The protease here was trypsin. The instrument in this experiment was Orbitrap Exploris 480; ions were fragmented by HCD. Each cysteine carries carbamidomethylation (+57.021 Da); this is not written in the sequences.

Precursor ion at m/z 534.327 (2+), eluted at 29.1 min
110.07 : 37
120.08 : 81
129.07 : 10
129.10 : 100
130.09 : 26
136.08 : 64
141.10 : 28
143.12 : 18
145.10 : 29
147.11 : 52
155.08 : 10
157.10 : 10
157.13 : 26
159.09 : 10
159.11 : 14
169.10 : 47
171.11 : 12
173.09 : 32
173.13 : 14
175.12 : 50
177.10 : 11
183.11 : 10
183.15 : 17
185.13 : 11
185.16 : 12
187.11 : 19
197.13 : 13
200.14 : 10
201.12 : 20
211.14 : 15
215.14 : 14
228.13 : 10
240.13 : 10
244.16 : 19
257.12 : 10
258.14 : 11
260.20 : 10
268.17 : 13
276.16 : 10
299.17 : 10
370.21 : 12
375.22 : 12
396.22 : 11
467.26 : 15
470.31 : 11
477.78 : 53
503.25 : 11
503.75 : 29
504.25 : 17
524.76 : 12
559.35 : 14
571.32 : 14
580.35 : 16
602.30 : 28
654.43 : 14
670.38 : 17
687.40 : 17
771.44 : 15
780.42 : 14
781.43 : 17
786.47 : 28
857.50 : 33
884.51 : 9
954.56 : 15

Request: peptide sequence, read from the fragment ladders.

Precursor record: m/z 534.327 | charge 2+ | neutral mass 1066.639 Da.

y ions read from the C-terminal end; the starting point is water plus a proton (19.018):
y1 147.11: +128.09 = K
y2 276.16: +129.05 = E
y3 375.22: +99.06 = V
y5 559.35: +184.13 = perhaps A + L/I (order unknown)
y6 687.40: +128.05 = Q
y7 786.47: +99.07 = V
y8 857.50: +71.03 = A
y9 954.56: +97.06 = P
Last y ion to whole peptide (MH+): 113.09 = L/I

For the b series, read from the N-terminus and start from a proton (1.007):
b2 211.14: +210.13 = perhaps L/I + P (order unknown)
b? 580.35: +369.21 = unidentified residues

From b 580.35, y 559.35 and the neutral mass: 71.05 = A
From b 580.35, y 375.22 and the neutral mass: 113.08 = L/I

The matched sequence, IPAVQAIVEK, has a theoretical mass of 1066.639 Da. The masses do not tell L from I, so that choice is not read from the ladders.

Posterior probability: 0.99
Annotation: y1-H2O = 129.10 | y1-NH3 = 130.09 | y1 = 147.11 | a2 = 183.15 | b2 = 211.14 | y2-H2O = 258.14 | PAV internal = 268.17 | y2 = 276.16 | AVQ internal = 299.17 | AVQA internal = 370.21 | y3 = 375.22 | PAVQA internal = 467.26 | y9²⁺ = 477.78 | y5 = 559.35 | b6 = 580.35 | y6-NH3 = 670.38 | y6 = 687.40 | y7 = 786.47 | y8 = 857.50 | y9 = 954.56